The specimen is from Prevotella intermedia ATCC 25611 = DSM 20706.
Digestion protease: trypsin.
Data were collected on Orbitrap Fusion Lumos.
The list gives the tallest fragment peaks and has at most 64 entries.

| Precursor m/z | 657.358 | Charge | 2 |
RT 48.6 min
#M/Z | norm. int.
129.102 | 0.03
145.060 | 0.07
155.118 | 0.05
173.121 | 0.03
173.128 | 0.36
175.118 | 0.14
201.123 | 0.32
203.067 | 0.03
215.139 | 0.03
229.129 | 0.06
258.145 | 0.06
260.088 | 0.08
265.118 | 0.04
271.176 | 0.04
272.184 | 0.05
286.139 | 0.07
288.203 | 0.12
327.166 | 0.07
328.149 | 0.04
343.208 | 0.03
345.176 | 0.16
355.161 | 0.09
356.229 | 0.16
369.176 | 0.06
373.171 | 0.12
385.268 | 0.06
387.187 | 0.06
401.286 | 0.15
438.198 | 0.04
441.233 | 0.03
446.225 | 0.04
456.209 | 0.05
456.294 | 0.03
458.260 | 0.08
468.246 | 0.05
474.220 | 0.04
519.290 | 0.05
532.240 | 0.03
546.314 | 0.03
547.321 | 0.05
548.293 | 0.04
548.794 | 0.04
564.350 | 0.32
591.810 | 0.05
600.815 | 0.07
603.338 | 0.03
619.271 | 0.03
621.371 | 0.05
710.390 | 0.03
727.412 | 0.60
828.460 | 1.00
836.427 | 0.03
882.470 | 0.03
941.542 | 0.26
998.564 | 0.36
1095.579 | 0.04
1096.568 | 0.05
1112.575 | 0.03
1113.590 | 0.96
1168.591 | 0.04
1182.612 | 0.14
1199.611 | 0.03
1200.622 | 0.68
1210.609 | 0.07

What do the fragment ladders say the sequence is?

With a charge of 2+, the precursor at m/z 657.358 amounts to 1312.701 Da as a neutral molecule.

y series, C-terminal end first, starting from the mass of water plus a proton (19.018):
y1 175.118: +156.100 = R
y2 288.203: +113.085 = L/I
y3 401.286: +113.083 = L/I
y4 564.350: +163.064 = Y
y5 727.412: +163.062 = Y
y6 828.460: +101.048 = T
y7 941.542: +113.082 = L/I
y8 998.564: +57.022 = G
y9 1113.590: +115.026 = perhaps D
y10 1200.622: +87.032 = S
Whole peptide (MH+) minus the last y ion: 113.09 = L/I

The b ions, taken from the N-terminus, build up from a proton (1.007):
b2 201.123: +200.116 = possibly L/I + S, or T + V (order not shown)
b4 373.171: +172.048 = possibly D + G (order not shown)

Putting the steps together: LS(115.026 Da)GLTYYLLR. This is not a full sequence. Read L as L or I.

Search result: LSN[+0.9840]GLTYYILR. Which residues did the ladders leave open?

N[+0.9840] accounts for the 115.026 gap (calc. 115.027).
The whole peptide comes to 1312.703 Da, against 1312.701 measured.

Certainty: confident
Fragment annotation: y6 at 828.460 | y9 at 1113.590 | y10 at 1200.622 | y5 at 727.412 | a2 at 173.128 | y8 at 998.564 | y4 at 564.350 | b2 at 201.123 | y7 at 941.542 | a4 at 345.176 | y3 at 401.286 | y1 at 175.118 | y10-H2O at 1182.612 | b4 at 373.171 | y2 at 288.203 | b4-H2O at 355.161 | internal-SN[+0.9840]G at 260.088 | internal-N[+0.9840]GL at 286.139 | y10++ at 600.815 | internal-N[+0.9840]GLT at 387.187 | y4-NH3 at 547.321 | b5-H2O at 468.246 | y9-NH3 at 1096.568 | y10-H2O++ at 591.810 | y9-H2O at 1095.579 | y9-H2O++ isotope at 548.794 | y2-NH3 at 271.176 | y9-H2O++ at 548.293 | internal-TY at 265.118 | internal-SN[+0.9840] at 203.067 | y5-NH3 at 710.390 | internal-LT at 215.139